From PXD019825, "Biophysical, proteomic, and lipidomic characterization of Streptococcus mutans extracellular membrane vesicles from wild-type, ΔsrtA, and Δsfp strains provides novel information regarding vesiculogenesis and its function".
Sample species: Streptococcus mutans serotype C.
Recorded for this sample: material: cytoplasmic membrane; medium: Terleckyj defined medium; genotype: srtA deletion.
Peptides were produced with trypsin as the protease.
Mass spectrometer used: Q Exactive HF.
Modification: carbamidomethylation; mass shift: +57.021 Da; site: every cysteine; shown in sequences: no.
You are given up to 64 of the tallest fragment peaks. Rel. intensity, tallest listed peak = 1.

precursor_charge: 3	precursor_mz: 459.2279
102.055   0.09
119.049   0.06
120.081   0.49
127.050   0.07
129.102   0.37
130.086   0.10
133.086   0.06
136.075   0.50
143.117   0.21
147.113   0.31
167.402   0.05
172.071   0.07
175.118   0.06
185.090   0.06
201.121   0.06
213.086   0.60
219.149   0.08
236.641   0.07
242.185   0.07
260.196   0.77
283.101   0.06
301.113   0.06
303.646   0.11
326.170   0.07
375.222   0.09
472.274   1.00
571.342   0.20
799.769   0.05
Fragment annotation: 102.055 [imm(E)]; 120.081 [imm(F)]; 129.102 [y1-H2O+]; 130.086 [y1-NH3+]; 147.113 [y1+]; 172.071 [b2+]; 185.090 [int PD-CO]; 213.086 [int PD]; 236.641 [y4++]; 242.185 [y2-H2O+]; 260.196 [y2+]; 283.101 [b3-H2O+]; 301.113 [b3+]; 326.170 [int PDI]; 375.222 [y3+]; 472.274 [y4+]; 571.342 [y5+]
Peptide candidates:
- GNEFDELVPDIK	confident, 99%
Modified residues: none | Mass error: -3.5 ppm | Share of listed intensity explained: 77% | Cleavages seen: 7 of 11 | Source protein: UDP-N-acetylmuramoylalanine--D-glutamate ligase (murD, Q8DVE3) | Taxon: Streptococcus mutans | Observed mass: 1374.662 Da | Order not shown by the fragments: G1-N2, F4-L7